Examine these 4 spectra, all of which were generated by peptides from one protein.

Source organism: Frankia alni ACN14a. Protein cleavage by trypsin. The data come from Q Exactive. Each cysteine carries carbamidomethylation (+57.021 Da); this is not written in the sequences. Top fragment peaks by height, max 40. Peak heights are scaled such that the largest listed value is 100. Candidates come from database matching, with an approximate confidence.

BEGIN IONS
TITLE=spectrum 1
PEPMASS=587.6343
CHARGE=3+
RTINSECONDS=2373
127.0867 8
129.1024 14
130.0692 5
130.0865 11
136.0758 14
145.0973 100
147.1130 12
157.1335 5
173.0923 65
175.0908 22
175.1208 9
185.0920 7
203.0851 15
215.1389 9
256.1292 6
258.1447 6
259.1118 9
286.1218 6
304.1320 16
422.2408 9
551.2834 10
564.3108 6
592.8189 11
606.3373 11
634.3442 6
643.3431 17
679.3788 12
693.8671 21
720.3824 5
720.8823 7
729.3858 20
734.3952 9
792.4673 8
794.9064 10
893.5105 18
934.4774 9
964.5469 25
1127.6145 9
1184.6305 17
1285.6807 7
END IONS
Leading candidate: TAMATTGYATLKEFQK - high
Annotated peaks:
- y1, 147.1130
- y3, 422.2408
- y4, 551.2834
- y5, 679.3788
- y6, 792.4673
- y7, 893.5105
- y8, 964.5469
- y9, 1127.6145
- y9++, 564.3108
- y10, 1184.6305
- y10++, 592.8189
- y11, 1285.6807
- y11++, 643.3431
- y12++, 693.8671
- y13++, 729.3858
- y14++, 794.9064
- b2, 173.0923
- b3, 304.1320
- y1-H2O, 129.1024
- y1-NH3, 130.0865
- y2-NH3, 258.1447
- y11-H2O++, 634.3442
- y13-H2O++, 720.3824
- b3-H2O, 286.1218
- a2, 145.0973
- int(AM-CO), 175.0908
- int(AM), 203.0851
- int(TL), 215.1389
- immonium Y, 136.0758
- y13-H2O++ isotope, 720.8823

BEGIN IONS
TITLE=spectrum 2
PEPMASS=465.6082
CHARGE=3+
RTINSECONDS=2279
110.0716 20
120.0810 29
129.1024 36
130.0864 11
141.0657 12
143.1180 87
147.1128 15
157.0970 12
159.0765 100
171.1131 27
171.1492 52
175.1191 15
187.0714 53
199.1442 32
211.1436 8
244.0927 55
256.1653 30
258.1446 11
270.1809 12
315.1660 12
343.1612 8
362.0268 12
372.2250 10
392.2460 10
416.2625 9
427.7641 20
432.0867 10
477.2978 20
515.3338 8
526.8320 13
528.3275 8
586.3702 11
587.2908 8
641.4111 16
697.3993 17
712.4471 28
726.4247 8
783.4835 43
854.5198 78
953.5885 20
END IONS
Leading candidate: DAGVVVAAALRPQK - high
Annotated peaks:
- y1, 147.1128
- y3, 372.2250
- y4, 528.3275
- y5, 641.4111
- y6, 712.4471
- y7, 783.4835
- y7++, 392.2460
- y8, 854.5198
- y8++, 427.7641
- y9, 953.5885
- y9++, 477.2978
- y10++, 526.8320
- b2, 187.0714
- b3, 244.0927
- b4, 343.1612
- y1-H2O, 129.1024
- y1-NH3, 130.0864
- y2-NH3, 258.1446
- a2, 159.0765
- a4, 315.1660
- int(VA-CO), 143.1180
- int(GV), 157.0970
- int(VA), 171.1131
- int(VV-CO), 171.1492
- int(VV), 199.1442
- int(GVV), 256.1653
- int(VVA), 270.1809

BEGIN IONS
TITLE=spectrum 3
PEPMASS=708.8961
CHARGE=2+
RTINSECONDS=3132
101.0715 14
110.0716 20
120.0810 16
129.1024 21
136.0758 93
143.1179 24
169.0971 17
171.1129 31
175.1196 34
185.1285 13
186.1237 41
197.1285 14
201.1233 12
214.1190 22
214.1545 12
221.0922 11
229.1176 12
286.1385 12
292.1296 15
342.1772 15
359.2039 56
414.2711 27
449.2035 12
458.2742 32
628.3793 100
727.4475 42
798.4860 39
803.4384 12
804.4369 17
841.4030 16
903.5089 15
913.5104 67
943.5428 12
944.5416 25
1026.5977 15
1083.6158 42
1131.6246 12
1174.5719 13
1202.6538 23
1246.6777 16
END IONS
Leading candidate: VAYGLDAVGIVPSR - high
Annotated peaks:
- y1, 175.1196
- y3, 359.2039
- y4, 458.2742
- y6, 628.3793
- y7, 727.4475
- y8, 798.4860
- y9, 913.5104
- y10, 1026.5977
- y11, 1083.6158
- y12, 1246.6777
- b2, 171.1129
- y3-NH3, 342.1772
- a2, 143.1179
- int(VP), 197.1285
- int(LD-CO), 201.1233
- int(YG), 221.0922
- int(LD), 229.1176
- int(GLD), 286.1385
- int(AYG), 292.1296
- int(YGLD), 449.2035
- immonium Y, 136.0758

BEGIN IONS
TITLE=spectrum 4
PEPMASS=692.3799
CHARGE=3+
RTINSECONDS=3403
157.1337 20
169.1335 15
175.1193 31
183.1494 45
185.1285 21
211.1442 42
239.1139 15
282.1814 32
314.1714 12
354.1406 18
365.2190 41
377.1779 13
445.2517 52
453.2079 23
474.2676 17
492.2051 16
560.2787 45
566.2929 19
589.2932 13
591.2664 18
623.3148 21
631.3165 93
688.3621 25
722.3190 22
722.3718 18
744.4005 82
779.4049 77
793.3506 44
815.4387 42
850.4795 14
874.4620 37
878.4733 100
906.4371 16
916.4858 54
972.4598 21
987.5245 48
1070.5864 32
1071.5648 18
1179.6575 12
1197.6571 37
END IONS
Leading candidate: THDVLGVGVPLATAIADAAGAR - high
Annotated peaks:
- y1, 175.1193
- y5, 445.2517
- y6, 560.2787
- y7, 631.3165
- y8, 744.4005
- y9, 815.4387
- y10, 916.4858
- y11, 987.5245
- y13, 1197.6571
- b2, 239.1139
- b3, 354.1406
- b4, 453.2079
- b5, 566.2929
- b6, 623.3148
- b8, 779.4049
- b9, 878.4733
- y13-H2O, 1179.6575
- a9, 850.4795
- int(LA-CO), 157.1337
- int(PL-CO), 183.1494
- int(LA), 185.1285
- int(PL), 211.1442
- int(PLA), 282.1814

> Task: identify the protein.
Inosine-5'-monophosphate dehydrogenase (FRAAL1140, Q0RRL4).

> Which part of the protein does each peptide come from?
VAYGLDAVGIVPSR (14-27), DAGVVVAAALRPQK (133-146), THDVLGVGVPLATAIADAAGAR (228-249), TAMATTGYATLKEFQK (352-367).

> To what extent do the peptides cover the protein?
covered=66; length=376 residues; coverage=18%